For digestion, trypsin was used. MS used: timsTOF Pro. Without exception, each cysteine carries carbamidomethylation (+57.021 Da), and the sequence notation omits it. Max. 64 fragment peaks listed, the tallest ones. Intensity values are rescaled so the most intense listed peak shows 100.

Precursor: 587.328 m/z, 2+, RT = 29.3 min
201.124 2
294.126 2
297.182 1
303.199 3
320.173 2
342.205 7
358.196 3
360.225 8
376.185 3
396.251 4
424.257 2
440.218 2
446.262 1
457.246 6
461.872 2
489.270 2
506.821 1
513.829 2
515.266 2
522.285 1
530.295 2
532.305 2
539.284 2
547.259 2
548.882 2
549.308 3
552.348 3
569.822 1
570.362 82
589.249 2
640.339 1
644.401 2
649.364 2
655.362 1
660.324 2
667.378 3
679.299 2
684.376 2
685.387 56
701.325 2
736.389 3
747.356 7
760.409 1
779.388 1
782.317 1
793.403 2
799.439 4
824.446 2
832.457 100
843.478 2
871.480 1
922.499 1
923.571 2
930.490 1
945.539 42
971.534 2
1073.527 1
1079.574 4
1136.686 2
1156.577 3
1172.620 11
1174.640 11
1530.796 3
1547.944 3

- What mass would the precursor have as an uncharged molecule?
  A neutral mass of 1172.641 Da follows from (m/z − 1.00728) × 2.

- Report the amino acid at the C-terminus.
  K, that is, lysine.

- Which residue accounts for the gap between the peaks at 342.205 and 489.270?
  They sit 147.065 apart, and that matches phenylalanine (F) (residue mass 147.068).

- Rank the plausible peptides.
  DLLFDPLGGVK [99%]

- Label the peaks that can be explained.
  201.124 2 a2
294.126 2 unknown
297.182 1 unknown
303.199 3 y3
320.173 2 unknown
342.205 7 b3
358.196 3 unknown
360.225 8 y4
376.185 3 int. LFD
396.251 4 unknown
424.257 2 int. PLGGV
440.218 2 unknown
446.262 1 unknown
457.246 6 unknown
461.872 2 unknown
489.270 2 b4
506.821 1 unknown
513.829 2 unknown
515.266 2 unknown
522.285 1 unknown
530.295 2 unknown
532.305 2 unknown
539.284 2 unknown
547.259 2 unknown
548.882 2 unknown
549.308 3 unknown
552.348 3 unknown
569.822 1 unknown
570.362 82 y6
589.249 2 unknown
640.339 1 unknown
644.401 2 unknown
649.364 2 unknown
655.362 1 unknown
660.324 2 unknown
667.378 3 y7-H2O
679.299 2 unknown
684.376 2 unknown
685.387 56 y7
701.325 2 unknown
736.389 3 unknown
747.356 7 unknown
760.409 1 unknown
779.388 1 unknown
782.317 1 unknown
793.403 2 unknown
799.439 4 unknown
824.446 2 unknown
832.457 100 y8
843.478 2 unknown
871.480 1 unknown
922.499 1 unknown
923.571 2 unknown
930.490 1 unknown
945.539 42 y9
971.534 2 unknown
1073.527 1 unknown
1079.574 4 unknown
1136.686 2 unknown
1156.577 3 unknown
1172.620 11 unknown
1174.640 11 unknown
1530.796 3 unknown
1547.944 3 unknown

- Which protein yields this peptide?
  Zinc finger CCCH type containing 7B (Zc3h7b, F8VPP8), residues 524 to 534 (shared; other genes: 1).

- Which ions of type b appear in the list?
  b3 and b4.